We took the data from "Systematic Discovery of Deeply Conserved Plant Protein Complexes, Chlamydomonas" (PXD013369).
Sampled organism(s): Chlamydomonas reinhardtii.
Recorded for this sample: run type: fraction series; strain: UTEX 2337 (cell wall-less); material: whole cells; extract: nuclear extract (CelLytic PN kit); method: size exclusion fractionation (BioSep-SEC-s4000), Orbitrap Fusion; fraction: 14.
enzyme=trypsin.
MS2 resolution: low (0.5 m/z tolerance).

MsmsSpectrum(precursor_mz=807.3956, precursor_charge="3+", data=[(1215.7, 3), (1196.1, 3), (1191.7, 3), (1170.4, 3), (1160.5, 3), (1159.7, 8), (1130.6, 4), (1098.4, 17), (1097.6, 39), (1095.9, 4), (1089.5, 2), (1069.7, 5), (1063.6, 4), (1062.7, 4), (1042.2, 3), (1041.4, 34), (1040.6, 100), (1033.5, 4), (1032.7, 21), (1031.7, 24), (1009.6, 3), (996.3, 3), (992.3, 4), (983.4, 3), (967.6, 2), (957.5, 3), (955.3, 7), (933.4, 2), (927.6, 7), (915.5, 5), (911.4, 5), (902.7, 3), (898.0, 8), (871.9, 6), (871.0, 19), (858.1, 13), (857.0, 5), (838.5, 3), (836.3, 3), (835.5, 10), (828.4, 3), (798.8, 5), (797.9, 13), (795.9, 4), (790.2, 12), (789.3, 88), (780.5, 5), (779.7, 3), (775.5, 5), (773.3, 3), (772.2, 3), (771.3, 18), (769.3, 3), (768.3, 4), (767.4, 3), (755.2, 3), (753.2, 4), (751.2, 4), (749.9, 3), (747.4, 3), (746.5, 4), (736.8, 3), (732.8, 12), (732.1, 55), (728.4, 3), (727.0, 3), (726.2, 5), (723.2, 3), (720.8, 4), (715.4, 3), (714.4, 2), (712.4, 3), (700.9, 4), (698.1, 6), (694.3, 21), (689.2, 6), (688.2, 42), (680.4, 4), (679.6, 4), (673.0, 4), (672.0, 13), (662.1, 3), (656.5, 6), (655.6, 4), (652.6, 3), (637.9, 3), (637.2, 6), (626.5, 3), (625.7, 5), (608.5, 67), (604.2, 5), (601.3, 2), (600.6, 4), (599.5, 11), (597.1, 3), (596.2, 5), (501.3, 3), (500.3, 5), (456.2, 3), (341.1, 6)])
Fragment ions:
694.3,y19+++
732.1,y20+++
767.4,y6
835.5,y15++
871.0,y16++
1031.7,y19-H2O++
1040.6,y19++
1097.6,y20++
Likeliest peptide: LLNPELAC[+57.0215]DGSPEISGPVC[+57.0215]VHR
How sure: firm
Lower-ranked matches: -
Monoisotopic mass: 2419.1624 Da | Backbone bonds with an ion: 5 of 21 | Protein: LysM domain-containing protein (CHLRE_03g175351v5, A0A2K3DXD5) | Location: 61-82 | Neutral mass: 2419.165 Da